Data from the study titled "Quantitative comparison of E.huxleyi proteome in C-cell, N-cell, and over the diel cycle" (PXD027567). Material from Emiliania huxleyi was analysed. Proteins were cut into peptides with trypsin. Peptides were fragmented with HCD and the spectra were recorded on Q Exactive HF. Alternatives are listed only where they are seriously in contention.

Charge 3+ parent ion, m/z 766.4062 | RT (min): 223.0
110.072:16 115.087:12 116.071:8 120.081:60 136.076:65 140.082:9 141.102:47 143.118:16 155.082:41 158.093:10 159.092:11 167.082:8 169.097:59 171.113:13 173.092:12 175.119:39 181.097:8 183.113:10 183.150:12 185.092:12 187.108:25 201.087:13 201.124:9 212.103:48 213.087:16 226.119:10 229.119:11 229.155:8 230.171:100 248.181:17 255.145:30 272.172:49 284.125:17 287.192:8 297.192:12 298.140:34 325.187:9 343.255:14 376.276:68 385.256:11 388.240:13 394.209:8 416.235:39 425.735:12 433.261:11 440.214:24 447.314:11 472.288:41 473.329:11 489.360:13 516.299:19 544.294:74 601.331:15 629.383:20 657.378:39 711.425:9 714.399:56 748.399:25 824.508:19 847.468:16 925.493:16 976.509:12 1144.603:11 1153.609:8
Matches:
* (tmt)-GEQLGPGGLDPAEVFESLPR	high, 99%
Chemical formula: C99[13C]4H162N25[15N]O33
Calculated monoisotopic mass: 2296.1902 Da
Bond coverage: 15 of 19
Neutral mass: 2296.197 Da
Fragment assignments:
120.081  imm F
158.093  y1-NH3
175.119  y1
212.103  internal-GPG
230.171  cleaved tag
255.145  y2-NH3
272.172  y2
284.125  internal-DPA
287.192  b1
298.140  internal-PAE
325.187  internal-LGPG
385.256  y3
388.240  a2
416.235  b2
440.214  internal-PGGLD
472.288  y4
516.299  a3
544.294  b3
601.331  y5
629.383  a4
657.378  b4
714.399  b5
748.399  y6
847.468  y7
925.493  b8
976.509  y8
1144.603  y10
1153.609  b10